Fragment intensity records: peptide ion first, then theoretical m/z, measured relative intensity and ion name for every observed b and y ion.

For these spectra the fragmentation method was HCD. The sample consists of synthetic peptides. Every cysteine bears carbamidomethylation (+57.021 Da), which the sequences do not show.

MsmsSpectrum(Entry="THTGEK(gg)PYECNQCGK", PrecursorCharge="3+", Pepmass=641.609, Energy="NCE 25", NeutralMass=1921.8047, moz=[204.134, 239.114, 340.162, 364.165, 384.685, 514.743, 578.232, 579.265, 606.266, 699.300, 766.297, 768.363, 792.333, 842.856, 895.340, 1028.480, 1058.403, 1155.456], intensity=[9, 77, 17, 11, 20, 25, 69, 27, 17, 21, 41, 27, 17, 100, 41, 9, 10, 59], label=["y2", "b2", "b3", "y3", "b6^2", "b8^2", "y9^2", "b9^2", "y5", "y10^2", "y6", "b6", "y12^2", "y13^2", "y7", "b8", "y8", "y9"])

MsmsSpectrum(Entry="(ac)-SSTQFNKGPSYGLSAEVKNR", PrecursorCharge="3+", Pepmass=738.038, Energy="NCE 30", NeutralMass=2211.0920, moz=[175.119, 217.082, 258.666, 289.162, 318.130, 323.188, 358.706, 402.222, 417.257, 446.188, 446.712, 458.764, 487.275, 516.325, 538.754, 568.807, 593.257, 645.368, 648.796, 660.849, 689.360, 705.338, 707.299, 716.405, 748.854, 753.407, 803.437, 810.429, 835.394, 883.963, 892.416, 916.521, 947.992, 973.543, 998.516, 1042.032, 1076.501, 1136.606, 1223.638, 1296.585, 1320.691, 1377.712, 1409.670], intensity=[11, 2, 4, 13, 14, 5, 16, 35, 26, 18, 2, 11, 18, 36, 4, 16, 13, 44, 10, 14, 38, 5, 2, 51, 2, 24, 100, 30, 2, 47, 16, 18, 20, 42, 9, 3, 10, 9, 5, 9, 7, 10, 2], label=["y1", "b2", "y4^2", "y2", "b3", "y5^2", "y6^2", "y7^2", "y3", "b4", "b8^2", "y8^2", "y9^2", "y4", "b10^2", "y10^2", "b5", "y5", "b12^2", "y12^2", "y13^2", "b13^2", "b6", "y6", "b14^2", "y14^2", "y7", "y15^2", "b7", "y16^2", "b8", "y8", "y17^2", "y9", "y18^2", "y19^2", "b10", "y10", "y11", "b12", "y12", "y13", "b13"])

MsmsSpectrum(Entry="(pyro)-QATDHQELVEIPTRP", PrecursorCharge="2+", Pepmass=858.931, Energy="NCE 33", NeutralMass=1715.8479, moz=[116.071, 272.172, 284.124, 373.219, 399.151, 470.272, 536.210, 583.356, 659.859, 664.269, 712.399, 717.373, 767.897, 793.311, 801.400, 811.467, 906.395, 924.551, 1005.464, 1053.594, 1134.506, 1181.652, 1247.590, 1318.711], intensity=[1, 4, 1, 8, 1, 100, 45, 45, 17, 44, 40, 2, 2, 49, 9, 35, 31, 38, 20, 54, 28, 46, 13, 3], label=["y1", "y2", "b3", "y3", "b4", "y4", "b5", "y5", "y11^2", "b6", "y6", "y12^2", "y13^2", "b7", "b14^2", "y7", "b8", "y8", "b9", "y9", "b10", "y10", "b11", "y11"])

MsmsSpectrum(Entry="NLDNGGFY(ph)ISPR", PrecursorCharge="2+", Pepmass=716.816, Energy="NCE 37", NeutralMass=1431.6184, moz=[175.119, 228.134, 272.172, 343.161, 359.204, 431.697, 457.204, 460.207, 472.288, 514.226, 545.740, 715.317, 862.386, 919.407, 976.429, 1074.429, 1090.472, 1205.499], intensity=[30, 55, 68, 18, 81, 10, 2, 2, 61, 3, 1, 86, 49, 73, 100, 13, 60, 58], label=["y1", "b2", "y2", "b3", "y3", "y6^2", "b4", "y7^2", "y4", "b5", "y9^2", "y5", "y6", "y7", "y8", "b9", "y9", "y10"])

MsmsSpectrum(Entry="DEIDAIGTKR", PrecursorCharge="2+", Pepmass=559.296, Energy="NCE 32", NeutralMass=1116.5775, moz=[175.119, 245.077, 303.214, 323.206, 358.161, 380.719, 404.262, 437.261, 461.283, 473.188, 501.783, 544.225, 574.367, 645.404, 760.431, 873.515], intensity=[11, 69, 3, 4, 7, 8, 5, 23, 53, 9, 4, 11, 31, 46, 100, 34], label=["y1", "b2", "y2", "y6^2", "b3", "y7^2", "y3", "y8^2", "y4", "b4", "y9^2", "b5", "y5", "y6", "y7", "y8"])

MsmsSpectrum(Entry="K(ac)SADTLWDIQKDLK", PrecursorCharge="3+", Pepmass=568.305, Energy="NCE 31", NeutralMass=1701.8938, moz=[147.113, 258.145, 260.197, 329.182, 372.734, 375.224, 422.714, 430.248, 444.209, 503.319, 523.287, 545.257, 579.830, 630.353, 631.377, 658.341, 687.867, 722.359, 723.385, 744.461, 766.901, 859.488, 959.447, 1045.568, 1158.652, 1374.726], intensity=[39, 33, 100, 15, 11, 15, 3, 4, 22, 20, 23, 28, 19, 26, 33, 25, 15, 19, 51, 41, 68, 84, 14, 75, 11, 3], label=["y1", "b2", "y2", "b3", "y6^2", "y3", "b7^2", "y7^2", "b4", "y4", "y8^2", "b5", "y9^2", "y10^2", "y5", "b6", "y11^2", "b12^2", "y12^2", "y6", "y13^2", "y7", "b8", "y8", "y9", "y11"])

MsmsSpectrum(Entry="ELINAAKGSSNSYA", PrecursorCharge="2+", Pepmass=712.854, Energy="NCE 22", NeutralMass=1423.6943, moz=[243.134, 253.118, 340.150, 356.218, 470.261, 541.225, 541.298, 543.283, 586.799, 591.791, 612.335, 648.333, 668.331, 685.279, 740.430, 813.374, 884.411, 955.448, 971.516, 1069.491, 1085.559, 1172.591, 1182.575], intensity=[93, 100, 27, 40, 13, 7, 27, 13, 93, 33, 33, 7, 60, 13, 13, 33, 67, 33, 13, 100, 27, 87, 33], label=["b2", "y2", "y3", "b3", "b4", "y5", "b5", "b11^2", "b12^2", "y12^2", "b6", "y13^2", "b13^2", "y7", "b7", "y8", "y9", "y10", "b10", "y11", "b11", "b12", "y12"])

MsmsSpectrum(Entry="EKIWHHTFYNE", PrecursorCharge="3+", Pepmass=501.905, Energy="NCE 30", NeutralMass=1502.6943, moz=[148.060, 258.145, 262.103, 371.229, 416.217, 466.741, 540.275, 557.308, 621.806, 678.828, 694.367, 831.426, 932.474], intensity=[100, 13, 16, 32, 6, 30, 81, 14, 49, 43, 19, 11, 10], label=["y1", "b2", "y2", "b3", "b6^2", "b7^2", "b8^2", "b4", "b9^2", "b10^2", "b5", "b6", "b7"])

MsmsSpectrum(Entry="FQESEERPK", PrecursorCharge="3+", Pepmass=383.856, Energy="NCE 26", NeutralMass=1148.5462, moz=[147.113, 244.166, 265.158, 276.134, 329.680, 373.196, 400.267, 405.177, 437.717, 501.746, 529.309, 658.352, 745.384, 874.427], intensity=[20, 48, 32, 60, 12, 84, 64, 4, 80, 44, 100, 60, 80, 8], label=["y1", "y2", "y4^2", "b2", "y5^2", "y6^2", "y3", "b3", "y7^2", "y8^2", "y4", "y5", "y6", "y7"])

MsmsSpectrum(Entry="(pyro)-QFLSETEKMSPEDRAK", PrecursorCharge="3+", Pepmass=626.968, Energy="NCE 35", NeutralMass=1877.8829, moz=[147.113, 187.629, 218.150, 245.143, 259.108, 358.190, 372.192, 374.251, 401.706, 459.224, 467.227, 489.278, 531.274, 539.250, 582.766, 588.266, 595.795, 618.321, 646.319, 689.314, 710.840, 715.373, 754.357, 802.405, 810.898, 818.357, 933.446, 1061.541, 1077.492, 1164.524, 1190.583, 1291.631], intensity=[11, 2, 4, 2, 12, 42, 25, 27, 9, 17, 4, 30, 26, 1, 1, 4, 9, 24, 43, 6, 23, 100, 84, 74, 8, 2, 50, 11, 6, 3, 4, 2], label=["y1", "y3^2", "y2", "y4^2", "b2", "y6^2", "b3", "y3", "y7^2", "b4", "y8^2", "y4", "y9^2", "b9^2", "b10^2", "b5", "y10^2", "y5", "y11^2", "b6", "y12^2", "y6", "y13^2", "y7", "y14^2", "b7", "y8", "y9", "b9", "b10", "y10", "y11"])

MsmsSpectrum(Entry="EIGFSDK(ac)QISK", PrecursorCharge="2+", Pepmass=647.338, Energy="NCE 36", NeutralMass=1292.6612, moz=[147.113, 234.145, 243.134, 300.155, 347.229, 475.287, 645.393, 760.420, 819.388, 847.452, 994.520, 1051.542], intensity=[18, 52, 17, 10, 30, 24, 42, 34, 1, 100, 14, 71], label=["y1", "y2", "b2", "b3", "y3", "y4", "y5", "y6", "b7", "y7", "y8", "y9"])

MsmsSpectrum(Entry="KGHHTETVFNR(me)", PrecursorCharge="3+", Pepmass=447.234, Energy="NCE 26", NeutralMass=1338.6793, moz=[186.124, 189.135, 225.627, 230.624, 275.161, 281.148, 303.178, 323.183, 345.670, 396.193, 440.730, 445.728, 450.246, 460.242, 509.259, 519.262, 549.314, 561.289, 577.789, 606.299, 650.362, 690.332, 779.405, 791.379, 880.452, 890.448, 1017.511], intensity=[1, 8, 4, 5, 5, 12, 13, 7, 26, 23, 3, 14, 100, 13, 25, 1, 38, 3, 10, 37, 67, 3, 25, 7, 14, 3, 5], label=["b2", "y1", "y3^2", "b4^2", "y4^2", "b5^2", "y2", "b3", "b6^2", "b7^2", "y7^2", "b8^2", "y3", "b4", "y8^2", "b9^2", "y4", "b5", "y9^2", "y10^2", "y5", "b6", "y6", "b7", "y7", "b8", "y8"])